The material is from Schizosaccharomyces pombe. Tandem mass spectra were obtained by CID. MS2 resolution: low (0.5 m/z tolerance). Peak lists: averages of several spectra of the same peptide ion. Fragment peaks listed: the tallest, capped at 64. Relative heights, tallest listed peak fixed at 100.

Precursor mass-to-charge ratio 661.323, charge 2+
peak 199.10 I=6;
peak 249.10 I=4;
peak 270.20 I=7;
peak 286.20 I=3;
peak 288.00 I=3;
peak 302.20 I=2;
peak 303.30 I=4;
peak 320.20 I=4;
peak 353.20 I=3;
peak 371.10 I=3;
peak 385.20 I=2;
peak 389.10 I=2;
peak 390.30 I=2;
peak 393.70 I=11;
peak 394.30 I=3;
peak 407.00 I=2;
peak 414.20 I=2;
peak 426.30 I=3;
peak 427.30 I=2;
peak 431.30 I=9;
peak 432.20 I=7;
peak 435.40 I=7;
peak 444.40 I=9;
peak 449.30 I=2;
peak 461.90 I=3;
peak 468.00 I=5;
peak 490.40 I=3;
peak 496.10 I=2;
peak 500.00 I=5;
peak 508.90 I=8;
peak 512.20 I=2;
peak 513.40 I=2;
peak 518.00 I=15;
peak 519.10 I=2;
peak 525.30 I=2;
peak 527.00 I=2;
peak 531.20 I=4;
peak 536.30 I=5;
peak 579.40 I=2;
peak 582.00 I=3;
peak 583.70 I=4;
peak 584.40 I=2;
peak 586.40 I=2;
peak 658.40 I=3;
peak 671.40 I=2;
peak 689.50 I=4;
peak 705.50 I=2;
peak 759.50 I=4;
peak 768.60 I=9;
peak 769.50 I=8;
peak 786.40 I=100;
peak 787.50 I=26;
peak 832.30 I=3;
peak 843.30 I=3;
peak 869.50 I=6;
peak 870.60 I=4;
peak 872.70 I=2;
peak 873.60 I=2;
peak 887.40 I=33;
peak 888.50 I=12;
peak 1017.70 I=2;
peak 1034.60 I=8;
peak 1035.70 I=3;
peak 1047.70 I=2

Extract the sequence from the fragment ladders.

Precursor m/z 661.323 at 2+ works out to 1320.631 Da neutral mass.

y series (read from the C-terminus; start 19.018, water plus a proton):
y 431.30: +412.28 = residues left unassigned
y 689.50: +258.20 = tentatively E + E
y 786.40: +96.90 = P
y 887.40: +101.00 = T
y 1034.60: +147.20 = F
Step from the last y ion to MH+: 287.04 = possibly M + R, or T + W

Starting from a proton (1.007), the b series reads from the N-terminus:
b 536.30: +535.29 = residues left unassigned
b 1047.70: +511.40 = residues left unassigned
From: last b ion; to: whole peptide (MH+ - H2O); difference: 255.93 = tentatively K/Q + K/Q

The complement of y 431.30 lies 156.35 from b 1047.70: R

These singly charged ions give only part of the sequence: (287.04 Da)FTP(258.20 Da)R(255.93 Da).

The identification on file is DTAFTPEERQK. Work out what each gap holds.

The gap of 287.04 is DTA, calculated 287.112.
The gap of 258.20 is EE, calculated 258.085.
The gap of 255.93 is QK, calculated 256.154.
Calculated mass 1320.631 Da; observed 1320.631 Da.

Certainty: very strong, 99%
What each peak is: {"y6": 786.40, "y7": 887.40, "y6 iso1": 787.50, "y8++": 518.00, "y7 iso1": 888.50, "y6++": 393.70, "y7++": 444.40, "y3": 431.30, "y6-H2O": 768.60, "y8": 1034.60, "b3-H2O": 270.20, "b2-H2O": 199.10, "y7-H2O": 869.50, "b5": 536.30, "y5": 689.50, "y8 iso1": 1035.70, "y5-H2O": 671.40, "b9": 1047.70}